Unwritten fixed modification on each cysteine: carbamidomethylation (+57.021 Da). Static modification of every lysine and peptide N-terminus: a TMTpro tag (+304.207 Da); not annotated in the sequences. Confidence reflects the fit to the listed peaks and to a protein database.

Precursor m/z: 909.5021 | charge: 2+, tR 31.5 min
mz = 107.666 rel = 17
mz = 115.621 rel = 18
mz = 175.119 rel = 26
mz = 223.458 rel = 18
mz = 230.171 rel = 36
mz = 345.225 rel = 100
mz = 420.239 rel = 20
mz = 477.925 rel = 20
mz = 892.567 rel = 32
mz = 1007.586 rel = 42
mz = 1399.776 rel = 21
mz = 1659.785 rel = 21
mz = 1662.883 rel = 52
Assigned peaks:
- y1 +R, 175.119
- y3 +GL, 345.225
- y5 +KD, 892.567
- y6 +D, 1007.586
- b1 +D, 420.239
Candidates:
#1 DLYDDKDGLR [0.99]
Error: +4.4 ppm
Intensity explained: 52%
Bond coverage: 5 of 9
Source protein: Splicing factor 3A subunit 3 (Sf3a3, Q9D554)
Location: 59-68

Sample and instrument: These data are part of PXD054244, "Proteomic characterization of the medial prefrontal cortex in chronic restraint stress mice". The sample comes from Mus musculus. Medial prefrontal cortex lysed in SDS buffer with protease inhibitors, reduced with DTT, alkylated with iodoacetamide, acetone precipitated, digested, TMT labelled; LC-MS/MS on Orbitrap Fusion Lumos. Sample details: material: medial prefrontal cortex. Cleavage enzyme: trypsin. What were the spectra measured on? Orbitrap Fusion Lumos.